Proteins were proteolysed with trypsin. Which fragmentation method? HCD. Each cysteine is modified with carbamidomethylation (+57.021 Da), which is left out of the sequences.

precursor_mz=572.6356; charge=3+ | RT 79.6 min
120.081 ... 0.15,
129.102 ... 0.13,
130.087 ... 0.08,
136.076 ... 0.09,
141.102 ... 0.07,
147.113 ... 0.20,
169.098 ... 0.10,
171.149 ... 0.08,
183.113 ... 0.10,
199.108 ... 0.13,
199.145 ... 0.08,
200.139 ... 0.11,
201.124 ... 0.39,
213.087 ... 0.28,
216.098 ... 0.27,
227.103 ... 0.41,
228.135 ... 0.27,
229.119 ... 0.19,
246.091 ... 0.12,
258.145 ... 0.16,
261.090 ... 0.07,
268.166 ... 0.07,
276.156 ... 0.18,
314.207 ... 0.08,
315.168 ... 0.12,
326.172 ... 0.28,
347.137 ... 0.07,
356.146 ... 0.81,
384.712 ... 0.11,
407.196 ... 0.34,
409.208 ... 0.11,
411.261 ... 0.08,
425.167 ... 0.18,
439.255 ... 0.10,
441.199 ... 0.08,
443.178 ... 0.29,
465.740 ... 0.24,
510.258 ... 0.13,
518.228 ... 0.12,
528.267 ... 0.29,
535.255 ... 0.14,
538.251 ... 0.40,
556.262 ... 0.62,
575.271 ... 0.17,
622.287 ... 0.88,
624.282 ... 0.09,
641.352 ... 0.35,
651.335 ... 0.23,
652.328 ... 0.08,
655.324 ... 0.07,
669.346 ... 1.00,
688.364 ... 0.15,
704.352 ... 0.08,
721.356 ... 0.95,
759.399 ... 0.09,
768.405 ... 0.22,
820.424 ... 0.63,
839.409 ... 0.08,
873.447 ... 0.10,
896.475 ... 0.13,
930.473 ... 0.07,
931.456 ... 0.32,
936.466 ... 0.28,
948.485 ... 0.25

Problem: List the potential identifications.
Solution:
  PEESLLVQVVSQMEK [99%]

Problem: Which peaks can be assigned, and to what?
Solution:
- b6, 669.346
- y6, 721.356
- y5, 622.287
- b3, 356.146
- y7, 820.424
- b5, 556.262
- b2, 227.103
- b5-H2O, 538.251
- internal SL, 201.124
- a6, 641.352
- y3, 407.196
- y8-NH3, 931.456
- b4, 443.178
- a5, 528.267
- internal VQ, 228.135
- internal SQ, 216.098
- y8, 948.485
- y8-H2O 2+, 465.740
- b6-H2O, 651.335
- y1, 147.113
- b4-H2O, 425.167
- y2, 276.156
- y2-H2O, 258.145
- y4, 535.255
- b8, 896.475
- a2, 199.108
- y1-H2O, 129.102
- y4-NH3, 518.228
- internal VSQ, 315.168
- internal VQ-CO, 200.139
- internal SL-H2O, 183.113
- y1-NH3, 130.087
- internal VV-CO, 171.149
- internal SLL, 314.207
- internal VV, 199.145
- internal ME, 261.090
- internal SQM, 347.137
- y8-H2O, 930.473